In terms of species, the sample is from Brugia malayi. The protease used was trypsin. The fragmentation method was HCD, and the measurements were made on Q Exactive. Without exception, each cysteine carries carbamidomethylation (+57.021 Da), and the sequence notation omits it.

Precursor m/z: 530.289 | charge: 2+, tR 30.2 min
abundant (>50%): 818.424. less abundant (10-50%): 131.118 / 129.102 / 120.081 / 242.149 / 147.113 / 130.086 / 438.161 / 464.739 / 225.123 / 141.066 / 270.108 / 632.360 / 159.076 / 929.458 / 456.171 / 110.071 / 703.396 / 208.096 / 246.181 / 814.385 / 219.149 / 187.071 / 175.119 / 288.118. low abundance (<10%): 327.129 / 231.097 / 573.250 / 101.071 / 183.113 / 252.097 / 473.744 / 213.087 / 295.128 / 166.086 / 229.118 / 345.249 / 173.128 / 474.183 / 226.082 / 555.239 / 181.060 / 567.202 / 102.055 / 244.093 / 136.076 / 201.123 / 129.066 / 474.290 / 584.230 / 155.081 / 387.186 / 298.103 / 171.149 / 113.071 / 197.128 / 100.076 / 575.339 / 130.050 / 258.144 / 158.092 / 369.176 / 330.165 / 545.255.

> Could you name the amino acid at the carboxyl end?
K, lysine.

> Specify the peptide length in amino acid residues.
Residue count: 10.

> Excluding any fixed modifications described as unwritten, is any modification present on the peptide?
Yes. To report: deamidation on N3.

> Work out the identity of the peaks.
147.113 [y(1) +K], 246.181 [y(2) +V], 345.249 [y(3) +V], 474.290 [y(4) +E], 575.339 [y(5) +T], 632.360 [y(6) +G], 703.396 [y(7) +A], 818.424 [y(8) +N[Deamidated]], 473.744 [y(9)²⁺ +Q], 242.149 [b(2) +IQ], 814.385 [b(8)], 129.102 [y(1)-H2O], 130.086 [y(1)-NH3], 929.458 [y(9)-NH3], 464.739 [y(9)-H2O²⁺], 225.123 [b(2)-NH3], 244.093 [int. N[Deamidated]AG], 270.108 [int. GTE-H2O], 288.118 [int. GTE], 330.165 [int. TEV], 387.186 [int. GTEV], 101.071 [imm. Q], 102.055 [imm. E]

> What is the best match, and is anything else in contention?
{"IQN[Deamidated]AGTEVVK": "99%"}

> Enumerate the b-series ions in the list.
b2 and b8.

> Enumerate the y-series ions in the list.
y1, y2, y3, y4, y5, y6, y7, y8 and y9.